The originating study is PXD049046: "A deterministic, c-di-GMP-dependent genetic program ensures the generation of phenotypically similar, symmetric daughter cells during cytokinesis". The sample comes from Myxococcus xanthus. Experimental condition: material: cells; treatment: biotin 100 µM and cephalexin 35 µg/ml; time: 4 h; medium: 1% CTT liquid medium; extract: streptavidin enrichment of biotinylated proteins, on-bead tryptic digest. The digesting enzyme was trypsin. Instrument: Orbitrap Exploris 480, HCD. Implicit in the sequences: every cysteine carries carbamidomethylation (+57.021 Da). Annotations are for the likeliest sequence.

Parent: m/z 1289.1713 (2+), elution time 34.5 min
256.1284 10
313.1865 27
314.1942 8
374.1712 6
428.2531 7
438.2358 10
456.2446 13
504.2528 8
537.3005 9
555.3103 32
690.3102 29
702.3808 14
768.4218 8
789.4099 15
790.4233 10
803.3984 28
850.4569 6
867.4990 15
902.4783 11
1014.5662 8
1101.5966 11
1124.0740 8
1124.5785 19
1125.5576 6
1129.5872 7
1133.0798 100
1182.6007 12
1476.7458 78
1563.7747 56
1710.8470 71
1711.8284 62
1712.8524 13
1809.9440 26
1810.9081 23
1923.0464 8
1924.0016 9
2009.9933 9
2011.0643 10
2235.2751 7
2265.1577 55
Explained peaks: 504.2528 (y5) | 690.3102 (y7 +GE) | 803.3984 (y8 +L) | 902.4783 (y9 +V) | 1129.5872 (y11 +NL) | 1476.7458 (y14 +PSY) | 1563.7747 (y15 +S) | 1710.8470 (y16 +F) | 1809.9440 (y17 +V) | 2009.9933 (y19 +SL) | 2265.1577 (y22 +PGT) | 1133.0798 (y22^2+) | 1182.6007 (y23^2+ +V) | 313.1865 (b3 +NVV) | 768.4218 (b8) | 867.4990 (b9 +V) | 1014.5662 (b10 +F) | 1101.5966 (b11 +S) | 1124.0740 (y22-H2O^2+) | 1124.5785 (y22-NH3^2+) | 850.4569 (b9-NH3) | 256.1284 (PGT internal) | 456.2446 (PGTSL internal) | 555.3103 (PGTSLV internal)
Sequence: NVVPGTSLVFSPSYNLVLGENGTGR
Estimated confidence: 99%
Modified residues: none
Share of listed intensity explained: 75%
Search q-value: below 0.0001
From protein: ATPase AAA-type core domain-containing protein (BHS09_31140, A0AAE6G4Z9)
Residues: 54-78
Neutral mass: 2576.328 Da
Residues the ladder does not order: N1-V2, P4-T6, S7-L8, P12-Y14, N15-L16, G19-E20, N21-R25